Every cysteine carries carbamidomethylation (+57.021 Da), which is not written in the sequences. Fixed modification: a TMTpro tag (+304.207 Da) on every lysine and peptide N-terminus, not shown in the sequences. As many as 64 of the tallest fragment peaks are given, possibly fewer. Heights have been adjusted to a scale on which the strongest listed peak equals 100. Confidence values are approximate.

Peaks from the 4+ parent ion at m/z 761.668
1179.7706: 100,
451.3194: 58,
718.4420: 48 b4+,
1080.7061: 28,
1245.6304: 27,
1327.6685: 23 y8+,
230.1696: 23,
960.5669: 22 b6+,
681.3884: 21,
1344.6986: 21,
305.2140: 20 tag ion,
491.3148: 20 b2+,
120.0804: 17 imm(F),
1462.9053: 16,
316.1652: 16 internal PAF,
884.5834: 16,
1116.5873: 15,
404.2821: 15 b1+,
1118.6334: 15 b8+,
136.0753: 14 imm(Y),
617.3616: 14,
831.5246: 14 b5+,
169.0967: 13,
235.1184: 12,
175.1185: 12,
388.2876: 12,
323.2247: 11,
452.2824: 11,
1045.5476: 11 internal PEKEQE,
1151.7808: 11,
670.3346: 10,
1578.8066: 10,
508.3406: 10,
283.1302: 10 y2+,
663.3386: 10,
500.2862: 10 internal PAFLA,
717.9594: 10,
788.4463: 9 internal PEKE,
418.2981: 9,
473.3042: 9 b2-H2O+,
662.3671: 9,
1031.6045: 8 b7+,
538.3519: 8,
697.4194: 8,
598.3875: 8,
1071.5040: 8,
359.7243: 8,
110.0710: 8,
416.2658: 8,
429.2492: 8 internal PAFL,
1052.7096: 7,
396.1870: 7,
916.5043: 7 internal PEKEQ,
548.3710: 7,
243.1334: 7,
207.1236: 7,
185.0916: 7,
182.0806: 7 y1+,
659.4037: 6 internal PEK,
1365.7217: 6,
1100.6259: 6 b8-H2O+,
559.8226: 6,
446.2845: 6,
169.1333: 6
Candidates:
- VSVQLEASPAFLAVPEKEQETY (confidence 0.90)
Elemental formula: C126[13C]14H221N27[15N]4O43 | Theoretical neutral mass: 3042.6411 Da | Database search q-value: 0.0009 | Precursor neutral mass: 3042.643 Da

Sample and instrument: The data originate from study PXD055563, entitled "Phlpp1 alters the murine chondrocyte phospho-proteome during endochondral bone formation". The sample was obtained from Mus musculus. The protease used was trypsin. The data come from Orbitrap Fusion Lumos.